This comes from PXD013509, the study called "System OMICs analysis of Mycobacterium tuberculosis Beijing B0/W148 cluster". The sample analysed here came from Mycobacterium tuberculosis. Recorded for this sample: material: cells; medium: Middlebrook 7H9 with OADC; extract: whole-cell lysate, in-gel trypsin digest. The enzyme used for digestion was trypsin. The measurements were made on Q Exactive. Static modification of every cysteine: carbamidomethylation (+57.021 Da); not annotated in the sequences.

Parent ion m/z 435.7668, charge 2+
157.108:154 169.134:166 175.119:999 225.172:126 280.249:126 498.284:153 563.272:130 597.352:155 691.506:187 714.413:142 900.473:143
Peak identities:
mz,ion
175.12,y1
597.35,b5
157.11,y1-H2O
498.28,b4
714.41,y6
Best candidate: RINNVVR [0.99]
Mods: none
Precursor mass error: -0.6 ppm
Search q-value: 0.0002
Neutral mass: 869.519 Da
Residues whose order the peaks leave open: I2-N4